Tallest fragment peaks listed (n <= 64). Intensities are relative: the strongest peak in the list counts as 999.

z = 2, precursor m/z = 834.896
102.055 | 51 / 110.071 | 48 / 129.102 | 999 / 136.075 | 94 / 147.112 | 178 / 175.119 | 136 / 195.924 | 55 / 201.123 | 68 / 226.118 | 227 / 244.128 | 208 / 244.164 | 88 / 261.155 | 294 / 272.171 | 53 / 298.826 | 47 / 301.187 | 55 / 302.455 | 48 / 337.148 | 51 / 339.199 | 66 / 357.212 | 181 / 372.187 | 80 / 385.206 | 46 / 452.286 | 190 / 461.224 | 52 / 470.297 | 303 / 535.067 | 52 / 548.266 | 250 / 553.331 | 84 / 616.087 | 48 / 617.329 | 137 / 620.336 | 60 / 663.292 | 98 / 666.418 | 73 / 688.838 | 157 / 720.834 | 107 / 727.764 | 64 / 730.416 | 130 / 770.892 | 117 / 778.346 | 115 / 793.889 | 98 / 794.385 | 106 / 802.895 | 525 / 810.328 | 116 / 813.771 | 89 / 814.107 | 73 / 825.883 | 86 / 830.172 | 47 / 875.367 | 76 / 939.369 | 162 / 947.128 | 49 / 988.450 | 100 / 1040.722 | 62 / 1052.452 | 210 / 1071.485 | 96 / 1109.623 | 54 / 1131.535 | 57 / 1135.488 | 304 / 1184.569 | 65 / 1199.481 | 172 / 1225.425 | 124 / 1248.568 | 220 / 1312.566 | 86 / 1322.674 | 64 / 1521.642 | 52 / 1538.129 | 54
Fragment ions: 147.112 [y1]; 261.155 [y2]; 548.266 [y5]; 663.292 [y6]; 810.328 [y7]; 939.369 [y8]; 1052.452 [y9]; 1199.481 [y10]; 1312.566 [y11]; 720.834 [y12++]; 778.346 [y13++]; 357.212 [b3]; 470.297 [b4]; 617.329 [b5]; 730.416 [b6]; 129.102 [y1-H2O]; 244.128 [y2-NH3]; 372.187 [y3-H2O]; 875.367 [y8-CH4SO]; 988.450 [y9-CH4SO]; 1135.488 [y10-CH4SO]; 1248.568 [y11-CH4SO]; 688.838 [y12-CH4SO++]; 339.199 [b3-H2O]; 452.286 [b4-H2O]; 553.331 [b5-CH4SO]; 666.418 [b6-CH4SO]; 201.123 [a2]; 802.895 [p-CH4SO++]; 825.883 [p-H2O++]; 102.055 [Imm-E]
Rank 1: IDKLM(ox)IEM(ox)DGTENK
Reliability: high
Lower-ranked matches: n/a
Molecular formula: C68H117N17O27S2
Calculated mass: 1667.7746 Da
Matched intensity: 71%
Bonds covered: 11 of 13
Protein's organism: Homo sapiens
Neutral mass: 1667.777 Da

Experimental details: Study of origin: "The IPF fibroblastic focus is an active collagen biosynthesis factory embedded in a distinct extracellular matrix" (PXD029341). The material is from Homo sapiens. Sample conditions: material: lung tissue, laser capture microdissected; clinical group: non-fibrotic control. The peptides come from proteins digested with trypsin. Mass spectrometer Q Exactive HF, fragmentation HCD.